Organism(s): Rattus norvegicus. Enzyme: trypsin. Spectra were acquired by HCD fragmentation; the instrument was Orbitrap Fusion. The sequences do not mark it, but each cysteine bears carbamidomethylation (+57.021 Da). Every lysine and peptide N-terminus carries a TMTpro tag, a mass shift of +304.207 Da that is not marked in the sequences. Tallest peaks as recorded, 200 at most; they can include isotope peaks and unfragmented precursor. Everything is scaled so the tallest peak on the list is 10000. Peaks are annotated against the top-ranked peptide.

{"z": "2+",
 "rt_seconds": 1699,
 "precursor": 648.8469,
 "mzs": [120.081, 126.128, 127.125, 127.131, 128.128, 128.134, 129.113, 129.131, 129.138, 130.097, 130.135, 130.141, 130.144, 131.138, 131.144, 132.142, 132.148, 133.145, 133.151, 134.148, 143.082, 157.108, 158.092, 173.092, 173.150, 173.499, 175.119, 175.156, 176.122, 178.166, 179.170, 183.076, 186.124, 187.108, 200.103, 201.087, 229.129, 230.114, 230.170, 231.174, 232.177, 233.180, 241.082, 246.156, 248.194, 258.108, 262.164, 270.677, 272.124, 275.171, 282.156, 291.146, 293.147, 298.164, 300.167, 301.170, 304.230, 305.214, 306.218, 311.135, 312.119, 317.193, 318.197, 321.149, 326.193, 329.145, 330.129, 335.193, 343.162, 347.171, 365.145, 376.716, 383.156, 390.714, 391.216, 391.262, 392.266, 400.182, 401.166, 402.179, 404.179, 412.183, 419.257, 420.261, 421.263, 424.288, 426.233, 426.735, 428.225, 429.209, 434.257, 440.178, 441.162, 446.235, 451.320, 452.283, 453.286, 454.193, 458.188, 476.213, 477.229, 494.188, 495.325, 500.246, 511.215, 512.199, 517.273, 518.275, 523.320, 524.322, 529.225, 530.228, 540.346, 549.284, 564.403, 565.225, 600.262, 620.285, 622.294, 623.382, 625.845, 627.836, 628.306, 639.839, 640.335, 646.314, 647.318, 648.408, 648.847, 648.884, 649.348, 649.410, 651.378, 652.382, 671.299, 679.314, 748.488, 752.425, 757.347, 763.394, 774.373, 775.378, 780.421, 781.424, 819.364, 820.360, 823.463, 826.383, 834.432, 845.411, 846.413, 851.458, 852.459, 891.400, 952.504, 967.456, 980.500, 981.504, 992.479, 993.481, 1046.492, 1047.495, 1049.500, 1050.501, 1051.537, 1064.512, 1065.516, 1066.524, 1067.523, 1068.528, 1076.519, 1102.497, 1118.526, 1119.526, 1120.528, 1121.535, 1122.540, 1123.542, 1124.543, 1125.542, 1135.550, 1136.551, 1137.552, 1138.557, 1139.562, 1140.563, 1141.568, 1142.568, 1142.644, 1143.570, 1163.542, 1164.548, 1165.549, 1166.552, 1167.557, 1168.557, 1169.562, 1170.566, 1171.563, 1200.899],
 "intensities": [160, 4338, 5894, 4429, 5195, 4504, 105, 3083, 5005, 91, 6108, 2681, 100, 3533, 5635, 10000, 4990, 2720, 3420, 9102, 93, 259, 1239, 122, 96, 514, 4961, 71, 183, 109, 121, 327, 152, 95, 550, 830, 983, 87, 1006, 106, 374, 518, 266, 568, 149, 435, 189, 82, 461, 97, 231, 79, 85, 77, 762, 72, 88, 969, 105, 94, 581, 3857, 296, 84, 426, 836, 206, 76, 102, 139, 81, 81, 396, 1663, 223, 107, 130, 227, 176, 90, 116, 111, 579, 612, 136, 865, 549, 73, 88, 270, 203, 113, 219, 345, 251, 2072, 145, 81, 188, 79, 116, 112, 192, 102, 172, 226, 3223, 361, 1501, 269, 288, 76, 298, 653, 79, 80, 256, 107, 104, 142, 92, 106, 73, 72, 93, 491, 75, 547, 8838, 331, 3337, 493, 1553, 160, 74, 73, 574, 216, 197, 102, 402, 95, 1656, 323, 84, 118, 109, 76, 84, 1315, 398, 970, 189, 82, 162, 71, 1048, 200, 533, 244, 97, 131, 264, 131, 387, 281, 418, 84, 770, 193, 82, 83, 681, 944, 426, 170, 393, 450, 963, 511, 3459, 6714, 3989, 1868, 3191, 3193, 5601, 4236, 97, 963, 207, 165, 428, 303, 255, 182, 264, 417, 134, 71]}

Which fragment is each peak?
y1 = 175.119 | y2 = 246.156 | y3 = 317.193 | y4 = 446.235 | y5 = 517.273 | y6 = 646.314 | y7 = 774.373 | y8 = 845.411 | b1 = 452.283 | b2 = 523.320 | b3 = 651.378 | b4 = 780.421 | b5 = 851.458 | b6 = 980.500 | b7 = 1051.537 | y1-H2O = 157.108 | y1-NH3 = 158.092 | y2-NH3 = 229.129 | y3-NH3 = 300.167 | y4-H2O = 428.225 | y4-NH3 = 429.209 | y5-NH3 = 500.246 | y6-H2O = 628.306 | y7-NH3 = 757.347 | b4-NH3 = 763.394 | b5-NH3 = 834.432 | a1 = 424.288 | a2 = 495.325 | a3 = 623.382 | a4 = 752.425 | a5 = 823.463 | a6 = 952.504 | p-H2O^2 = 639.839 | p-NH3^2 = 640.335 | p^2 = 648.847 | int(AEA) = 272.124 | int(AQE-H2O) = 311.135 | int(EAE-H2O) = 312.119 | int(AQE) = 329.145 | int(EAE) = 330.129 | int(AEAA) = 343.162 | int(AQEA) = 400.182 | int(EAEA) = 401.166 | int(QEAE) = 458.188 | Imm-F = 120.081 | Imm-R = 129.113 | whole tag = 305.214 | reporter = 126.128 | reporter = 127.125 | reporter = 127.131 | reporter = 128.128 | reporter = 128.134 | reporter = 129.131 | reporter = 129.138 | reporter = 130.135 | reporter = 130.141 | reporter = 130.144 | reporter = 131.138 | reporter = 131.144 | reporter = 132.142 | reporter = 132.148 | reporter = 133.145 | reporter = 133.151 | reporter = 134.148 | y1 iso1 = 176.122 | y3-NH3 iso1 = 301.170 | whole tag iso1 = 306.218 | y3 iso1 = 318.197 | b1 iso1 = 453.286 | y5 iso1 = 518.275 | b2 iso1 = 524.322 | y6 iso1 = 647.318 | p^2 iso1 = 649.348 | b3 iso1 = 652.382 | y7 iso1 = 775.378 | b4 iso1 = 781.424 | y8 iso1 = 846.413 | b5 iso1 = 852.459 | b6 iso1 = 981.504

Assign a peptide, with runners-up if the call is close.
FAQEAEAAR 99%

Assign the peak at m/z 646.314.
Ion y6 is the peak at m/z 646.314: the last 6 residues (EAEAAR), charge 1+.

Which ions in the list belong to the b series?
b1, b2, b3, b4, b5, b6 and b7.

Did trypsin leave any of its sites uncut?
Zero missed sites.